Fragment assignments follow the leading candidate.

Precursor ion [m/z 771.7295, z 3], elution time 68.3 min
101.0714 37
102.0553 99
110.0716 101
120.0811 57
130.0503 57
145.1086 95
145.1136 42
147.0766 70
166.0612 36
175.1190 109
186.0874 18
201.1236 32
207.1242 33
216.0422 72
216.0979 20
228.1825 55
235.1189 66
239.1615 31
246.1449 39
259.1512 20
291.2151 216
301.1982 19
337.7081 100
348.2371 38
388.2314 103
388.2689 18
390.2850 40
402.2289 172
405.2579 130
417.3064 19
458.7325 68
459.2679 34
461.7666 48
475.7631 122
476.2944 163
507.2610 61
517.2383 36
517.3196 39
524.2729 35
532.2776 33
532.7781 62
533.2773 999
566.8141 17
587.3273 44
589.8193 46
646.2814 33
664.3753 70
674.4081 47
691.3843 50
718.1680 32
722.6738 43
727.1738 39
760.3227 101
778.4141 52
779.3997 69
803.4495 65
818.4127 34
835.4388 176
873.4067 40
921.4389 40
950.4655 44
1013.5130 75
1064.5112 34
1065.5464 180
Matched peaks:
291.22,y1
405.26,y2
476.29,y3
691.38,y5
778.41,y6
835.44,y7
417.31,b1
674.41,b3
337.71,b3 2+
803.45,b4
402.23,b4 2+
475.76,b5 2+
1065.55,b6
533.28,b6 2+
589.82,b7 2+
388.23,y2-NH3
459.27,y3-NH3
587.33,y4-NH3
818.41,y7-NH3
524.27,b6-H2O 2+
186.09,AN internal
216.10,SQ internal
101.07,Imm-Q
102.06,Imm-E
120.08,Imm-F
145.11,intact tag
Proposed peptides:
1. [iTRAQ4plex]-K[iTRAQ4plex]QEEFDIANNGSSQANK[iTRAQ4plex] as its M+1 isotope, 90%
Chemical formula: C89[13C]9H158N27[15N]3O34 | Bond coverage: 12 of 16 | Precursor neutral mass: 2312.167 Da (M+1 peak) | Residues the ladder does not order: Q2-E3, A8-N10, S13-Q14

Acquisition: This one is from Mus musculus. Conditions of this sample: material: primary astrocytes; extract: singly phosphorylated peptides; fraction: 2. The protease used was trypsin. The spectra were recorded on Q Exactive.